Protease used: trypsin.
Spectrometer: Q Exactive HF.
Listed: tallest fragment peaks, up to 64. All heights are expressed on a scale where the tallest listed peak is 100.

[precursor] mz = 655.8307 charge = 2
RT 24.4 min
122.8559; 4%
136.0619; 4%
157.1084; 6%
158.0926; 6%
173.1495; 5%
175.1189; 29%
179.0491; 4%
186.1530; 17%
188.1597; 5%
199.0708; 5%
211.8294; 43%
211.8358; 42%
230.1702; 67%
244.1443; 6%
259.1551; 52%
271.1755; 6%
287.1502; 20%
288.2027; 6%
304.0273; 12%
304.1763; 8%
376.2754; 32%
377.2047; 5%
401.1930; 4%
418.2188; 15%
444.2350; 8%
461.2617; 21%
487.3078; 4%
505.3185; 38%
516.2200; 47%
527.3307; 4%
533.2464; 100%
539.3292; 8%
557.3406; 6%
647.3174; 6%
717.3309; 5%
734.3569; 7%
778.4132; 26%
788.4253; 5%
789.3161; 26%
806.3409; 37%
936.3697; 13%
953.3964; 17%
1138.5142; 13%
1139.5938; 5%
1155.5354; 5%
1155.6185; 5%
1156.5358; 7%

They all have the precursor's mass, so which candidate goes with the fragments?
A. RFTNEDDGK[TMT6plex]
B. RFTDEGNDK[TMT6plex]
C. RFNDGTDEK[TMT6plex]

Selected: C, RFNDGTDEK[TMT6plex]. Compare the matched b and y ions: 2 for A, 2 for B and 7 for C.

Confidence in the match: 99%
Peak identities: y1+ (376.2754); y2+ (505.3185); y5+ (778.4132); b2+ (304.1763); b3+ (418.2188); b4+ (533.2464); b7+ (806.3409); y2-H2O+ (487.3078); b2-NH3+ (287.1502); b3-NH3+ (401.1930); b4-NH3+ (516.2200); b7-NH3+ (789.3161); precursor-NH3++ (647.3174); cleaved tag (230.1702)